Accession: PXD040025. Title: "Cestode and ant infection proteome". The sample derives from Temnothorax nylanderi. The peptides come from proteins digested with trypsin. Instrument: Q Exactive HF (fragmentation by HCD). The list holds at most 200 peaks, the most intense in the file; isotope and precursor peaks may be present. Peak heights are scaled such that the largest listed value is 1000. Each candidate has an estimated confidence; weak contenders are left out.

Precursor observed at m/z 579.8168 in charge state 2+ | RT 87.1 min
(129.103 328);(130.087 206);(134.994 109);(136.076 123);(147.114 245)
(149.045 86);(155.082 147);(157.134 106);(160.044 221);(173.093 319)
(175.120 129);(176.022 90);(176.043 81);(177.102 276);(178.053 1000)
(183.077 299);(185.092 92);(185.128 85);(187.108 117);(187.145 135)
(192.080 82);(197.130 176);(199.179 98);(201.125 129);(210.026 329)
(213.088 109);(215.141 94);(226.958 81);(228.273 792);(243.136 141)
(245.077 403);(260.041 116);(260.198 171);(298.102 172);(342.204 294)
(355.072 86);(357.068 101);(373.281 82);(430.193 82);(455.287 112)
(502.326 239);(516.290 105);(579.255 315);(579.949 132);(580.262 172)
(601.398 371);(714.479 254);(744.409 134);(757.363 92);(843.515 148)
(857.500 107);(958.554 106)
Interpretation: EADEIVELIK
Conf.: 99%
Modified residues: none | Molecular formula: C51H87N11O19 | Theoretical neutral mass: 1157.6180 Da | Intensity explained: 33% | Source protein: Uncharacterized protein LOC112464217 isoform X1 (LOC112464217, A0A6J1QW36) | Measured neutral mass: 1157.619 Da | Residues the ladder does not order: E1-A2
Explained peaks: 147.114 (y1), 260.198 (y2), 373.281 (y3), 502.326 (y4), 601.398 (y5), 714.479 (y6), 843.515 (y7), 958.554 (y8), 129.103 (y1-H2O), 130.087 (y1-NH3), 183.077 (b2-H2O), 298.102 (b3-H2O), 173.093 (a2), 342.204 (internal EIV), 455.287 (internal IVEL)